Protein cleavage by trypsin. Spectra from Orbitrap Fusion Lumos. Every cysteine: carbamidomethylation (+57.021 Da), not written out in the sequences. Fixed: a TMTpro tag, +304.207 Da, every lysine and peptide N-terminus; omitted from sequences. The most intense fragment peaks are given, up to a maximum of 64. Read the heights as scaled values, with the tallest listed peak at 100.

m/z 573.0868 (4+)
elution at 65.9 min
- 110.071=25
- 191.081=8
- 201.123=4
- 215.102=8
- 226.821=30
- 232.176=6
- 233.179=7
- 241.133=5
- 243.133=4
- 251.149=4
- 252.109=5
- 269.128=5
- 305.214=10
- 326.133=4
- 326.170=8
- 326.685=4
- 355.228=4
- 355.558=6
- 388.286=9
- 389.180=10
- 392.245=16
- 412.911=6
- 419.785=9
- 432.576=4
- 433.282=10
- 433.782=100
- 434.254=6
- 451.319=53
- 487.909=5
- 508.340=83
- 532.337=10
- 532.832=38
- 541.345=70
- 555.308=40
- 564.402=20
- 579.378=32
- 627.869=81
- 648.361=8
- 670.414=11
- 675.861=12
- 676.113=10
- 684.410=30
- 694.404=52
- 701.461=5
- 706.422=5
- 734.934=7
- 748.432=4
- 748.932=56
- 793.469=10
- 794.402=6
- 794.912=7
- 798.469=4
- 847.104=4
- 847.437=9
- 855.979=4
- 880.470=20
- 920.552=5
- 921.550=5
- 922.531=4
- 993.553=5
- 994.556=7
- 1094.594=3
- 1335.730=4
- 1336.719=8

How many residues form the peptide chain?
Residue count: 12.

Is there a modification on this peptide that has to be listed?
Yes. Mods: oxidation to kynurenine on W5.

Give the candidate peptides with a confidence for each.
EKPTW[Trp->Kynurenin]LEVDAGK
Est. probability: 90%

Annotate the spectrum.
215.102 -> int(VD); 243.133 -> int(LE); 305.214 -> tag ion; 389.180 -> int(PTW[Trp->Kynurenin]); 433.782 -> b_2 2+; 434.254 -> b_1; 451.319 -> y_1; 508.340 -> y_2; 532.832 -> b_4 2+; 579.378 -> y_3; 627.869 -> b_5 2+; 684.410 -> b_6 2+; 694.404 -> y_4; 748.932 -> b_7 2+; 793.469 -> y_5; 798.469 -> b_8 2+; 855.979 -> b_9 2+